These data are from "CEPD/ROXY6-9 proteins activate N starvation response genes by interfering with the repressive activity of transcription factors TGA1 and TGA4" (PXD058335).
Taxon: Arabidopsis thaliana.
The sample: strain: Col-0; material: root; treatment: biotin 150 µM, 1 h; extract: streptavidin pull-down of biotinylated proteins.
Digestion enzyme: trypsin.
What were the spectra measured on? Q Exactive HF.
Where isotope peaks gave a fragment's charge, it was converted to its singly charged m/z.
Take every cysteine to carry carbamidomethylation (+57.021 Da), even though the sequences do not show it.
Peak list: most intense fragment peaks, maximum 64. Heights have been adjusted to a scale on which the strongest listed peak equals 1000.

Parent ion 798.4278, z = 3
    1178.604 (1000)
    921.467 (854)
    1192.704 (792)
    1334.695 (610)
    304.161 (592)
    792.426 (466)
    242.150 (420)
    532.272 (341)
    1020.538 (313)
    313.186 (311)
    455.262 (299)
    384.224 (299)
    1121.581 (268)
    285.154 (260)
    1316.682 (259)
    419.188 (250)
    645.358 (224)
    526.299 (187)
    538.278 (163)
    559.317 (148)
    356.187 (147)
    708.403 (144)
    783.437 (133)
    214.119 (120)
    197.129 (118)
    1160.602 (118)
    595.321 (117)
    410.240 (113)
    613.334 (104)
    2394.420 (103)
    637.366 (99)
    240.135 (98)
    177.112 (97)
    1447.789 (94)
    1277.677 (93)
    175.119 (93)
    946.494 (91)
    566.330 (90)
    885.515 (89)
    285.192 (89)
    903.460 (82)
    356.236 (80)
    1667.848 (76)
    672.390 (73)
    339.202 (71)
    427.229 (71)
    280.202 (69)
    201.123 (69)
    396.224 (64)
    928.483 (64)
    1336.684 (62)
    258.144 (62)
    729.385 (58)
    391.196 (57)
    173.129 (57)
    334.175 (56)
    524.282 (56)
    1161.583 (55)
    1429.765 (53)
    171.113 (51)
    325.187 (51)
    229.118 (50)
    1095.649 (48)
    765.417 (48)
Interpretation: AAVAAAASIGYIGVGTVEFLLDER, very high, 99%
Modifications: none; Calculated monoisotopic mass: 2392.2638 Da; Cleavage: one end was not made by the enzyme
Peak assignments: 171.113 internal AV; 173.129 internal SI-CO; 175.119 y1; 201.123 internal SI; 214.119 internal AAA; 229.118 internal VE; 240.135 internal SIG-H2O; 242.150 b3; 258.144 internal SIG; 285.154 internal AAAA; 285.192 a4; 304.161 y2; 313.186 b4; 334.175 internal IGY; 384.224 b5; 391.196 internal GYIG; 419.188 y3; 455.262 b6; 526.299 b7; 532.272 y4; 595.321 b8-H2O; 613.334 b8; 645.358 y5; 708.403 b9-H2O; 765.417 b10-H2O; 783.437 b10; 792.426 y6; 903.460 y7-H2O; 921.467 y7; 928.483 b11-H2O; 946.494 b11; 1020.538 y8; 1121.581 y9; 1160.602 y10-H2O; 1161.583 y10-NH3; 1178.604 y10; 1277.677 y11; 1316.682 y12-H2O; 1334.695 y12; 1429.765 y13-H2O; 1447.789 y13; 1667.848 y15